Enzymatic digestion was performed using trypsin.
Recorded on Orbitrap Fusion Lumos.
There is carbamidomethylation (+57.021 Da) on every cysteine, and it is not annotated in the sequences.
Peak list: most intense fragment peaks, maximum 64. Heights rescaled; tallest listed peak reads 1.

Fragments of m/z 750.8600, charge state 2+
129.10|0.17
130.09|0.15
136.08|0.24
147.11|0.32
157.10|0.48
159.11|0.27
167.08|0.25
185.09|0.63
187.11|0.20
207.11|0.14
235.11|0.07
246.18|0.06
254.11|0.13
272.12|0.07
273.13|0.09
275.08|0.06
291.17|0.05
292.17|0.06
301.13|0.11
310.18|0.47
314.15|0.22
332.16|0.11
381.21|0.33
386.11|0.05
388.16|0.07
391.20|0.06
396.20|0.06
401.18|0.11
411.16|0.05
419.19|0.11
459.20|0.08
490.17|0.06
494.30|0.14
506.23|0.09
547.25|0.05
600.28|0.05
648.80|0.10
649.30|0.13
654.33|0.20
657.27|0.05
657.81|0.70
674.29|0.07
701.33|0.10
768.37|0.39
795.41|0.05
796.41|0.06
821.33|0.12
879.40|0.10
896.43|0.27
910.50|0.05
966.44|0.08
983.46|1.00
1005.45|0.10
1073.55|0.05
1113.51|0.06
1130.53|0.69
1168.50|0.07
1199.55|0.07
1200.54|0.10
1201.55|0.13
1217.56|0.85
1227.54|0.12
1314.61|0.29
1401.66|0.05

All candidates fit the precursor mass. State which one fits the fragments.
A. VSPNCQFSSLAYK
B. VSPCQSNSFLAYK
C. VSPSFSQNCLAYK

Select C (VSPSFSQNCLAYK).

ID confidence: confident, 99%
Explained peaks: y8 = 983.46; y10 = 1217.56; y11^2 = 657.81; y9 = 1130.53; int SP = 185.09; int SP-28 = 157.10; y2 = 310.18; y6 = 768.37; y3 = 381.21; y1 = 147.11; y11 = 1314.61; y7 = 896.43; a2 = 159.11; int SP-18 = 167.08; Imm-Y = 136.08; int PSF-18 = 314.15; b2 = 187.11; y5 = 654.33; y1-18 = 129.10; y1-17 = 130.09; y4 = 494.30; int SF-28 = 207.11; y11-18^2 13C = 649.30; y10-17 13C = 1201.55; int SPS-18 = 254.11; int PSF = 332.16; int SPSF = 419.19; y12^2 = 701.33; y10-17 = 1200.54; y11-18^2 = 648.80; y7-17 = 879.40; int NCLA = 459.20; y8-17 = 966.44; int NCL = 388.16; int SF = 235.11; int SPS = 272.12; y10-18 = 1199.55; y2-18 = 292.17; int NC = 275.08; int SQNC = 490.17; y10-18^2 = 600.28; int PSFSQ = 547.25